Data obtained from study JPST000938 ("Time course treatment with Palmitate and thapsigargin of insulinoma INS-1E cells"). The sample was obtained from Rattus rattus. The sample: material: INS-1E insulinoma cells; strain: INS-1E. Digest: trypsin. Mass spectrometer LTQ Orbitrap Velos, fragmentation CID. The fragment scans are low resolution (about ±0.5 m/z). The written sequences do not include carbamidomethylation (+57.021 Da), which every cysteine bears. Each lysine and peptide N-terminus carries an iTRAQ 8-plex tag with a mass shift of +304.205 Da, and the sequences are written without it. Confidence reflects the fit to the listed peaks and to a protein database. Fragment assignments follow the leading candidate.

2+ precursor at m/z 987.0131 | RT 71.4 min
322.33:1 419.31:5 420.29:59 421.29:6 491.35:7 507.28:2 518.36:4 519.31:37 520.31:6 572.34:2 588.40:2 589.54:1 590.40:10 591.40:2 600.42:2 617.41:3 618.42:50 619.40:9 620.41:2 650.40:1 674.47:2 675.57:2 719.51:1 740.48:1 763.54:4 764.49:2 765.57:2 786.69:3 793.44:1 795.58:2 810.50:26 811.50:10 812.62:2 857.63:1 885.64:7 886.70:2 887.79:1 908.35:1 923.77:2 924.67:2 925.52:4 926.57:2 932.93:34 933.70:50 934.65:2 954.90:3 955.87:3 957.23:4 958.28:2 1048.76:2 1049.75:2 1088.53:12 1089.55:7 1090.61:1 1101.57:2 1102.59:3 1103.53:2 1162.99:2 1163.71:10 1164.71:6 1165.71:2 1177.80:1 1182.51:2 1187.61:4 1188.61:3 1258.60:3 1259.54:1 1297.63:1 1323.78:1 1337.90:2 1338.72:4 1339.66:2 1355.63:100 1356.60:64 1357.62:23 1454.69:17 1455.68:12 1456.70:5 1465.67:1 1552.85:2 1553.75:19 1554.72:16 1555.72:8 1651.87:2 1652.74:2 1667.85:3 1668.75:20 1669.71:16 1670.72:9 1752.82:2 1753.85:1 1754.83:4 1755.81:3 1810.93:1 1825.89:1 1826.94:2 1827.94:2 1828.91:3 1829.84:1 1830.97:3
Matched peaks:
419.31  y3-NH3
420.29  b1
421.29  b1 13C
491.35  a2
519.31  b2
520.31  b2 13C
590.40  a3
618.42  b3
619.40  b3 13C
650.40  y5
786.69  b5
810.50  y6
811.50  y6 13C
885.64  b6
886.70  b6 13C
925.52  y7
926.57  y7 13C
1088.53  y8
1089.55  y8 13C
1163.71  b8
1164.71  b8 13C
1187.61  y9
1188.61  y9 13C
1258.60  y10
1259.54  y10 13C
1338.72  y11-NH3
1339.66  y11-NH3 13C
1355.63  y11
1356.60  y11 13C
1454.69  y12
1455.68  y12 13C
1553.75  y13
1554.72  y13 13C
1651.87  b12
1652.74  b12 13C
Putative IDs:
#1 DVVPAVYDCTLNFR | strong, 90%
PTMs: only the fixed ones
Formula: C81[13C]7H137N22[15N]O26S
Matched intensity: 65%
Cleavages seen: 10 of 13
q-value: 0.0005
Protein match: 1-acyl-sn-glycerol-3-phosphate acyltransferase delta (Agpat4, Q924S1)
Residues: 220-233
Residues whose order the peaks leave open: T10-N12, F13-R14